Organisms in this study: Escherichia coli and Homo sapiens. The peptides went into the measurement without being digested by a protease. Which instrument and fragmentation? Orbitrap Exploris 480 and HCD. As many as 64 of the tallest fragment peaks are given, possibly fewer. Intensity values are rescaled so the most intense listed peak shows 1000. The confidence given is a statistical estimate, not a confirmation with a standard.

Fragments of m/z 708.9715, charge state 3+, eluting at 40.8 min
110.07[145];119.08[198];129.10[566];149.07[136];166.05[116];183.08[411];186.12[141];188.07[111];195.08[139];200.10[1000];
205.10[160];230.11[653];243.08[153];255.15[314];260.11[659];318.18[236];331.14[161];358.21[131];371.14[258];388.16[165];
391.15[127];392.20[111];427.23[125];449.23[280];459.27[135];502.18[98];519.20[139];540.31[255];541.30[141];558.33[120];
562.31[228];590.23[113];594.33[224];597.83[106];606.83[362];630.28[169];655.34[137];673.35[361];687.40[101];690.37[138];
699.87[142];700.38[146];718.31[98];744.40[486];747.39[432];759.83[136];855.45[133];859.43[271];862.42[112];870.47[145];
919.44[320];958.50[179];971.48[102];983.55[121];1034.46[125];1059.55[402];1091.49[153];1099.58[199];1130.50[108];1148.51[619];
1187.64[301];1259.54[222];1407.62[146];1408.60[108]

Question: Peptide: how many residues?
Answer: Number of residues: 21.

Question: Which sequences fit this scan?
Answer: AQMQMQMQGGDGDGGALGHHV
Confidence: near certain

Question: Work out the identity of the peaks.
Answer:
H immonium 110.07
b2-17 183.08
b2 200.10
y2 255.15
b3 331.14
QMQ internal 388.16
MQM internal 391.15
y3 392.20
y4 449.23
QMQM internal 519.20
y5 562.31
b5 590.23
y14-17^2 630.28
y7 690.37
b6 718.31
y8 747.39
y16-17^2 759.83
y9 862.42
y10 919.44
y11 1034.46
y12 1091.49
y13-18 1130.50
y13 1148.51
y14-17 1259.54
y15 1407.62
Further peaks fit a co-eluting peptide: TQKTVDGPSGKLW/2 at m/z 708.88, with y1 205.10, b2 230.11, y2 318.18, b3 358.21, b5 558.33, b6 673.35, y7 744.40, y8 859.43, y9 958.50, b10 971.48, y10 1059.55, b11 1099.58, y11 1187.64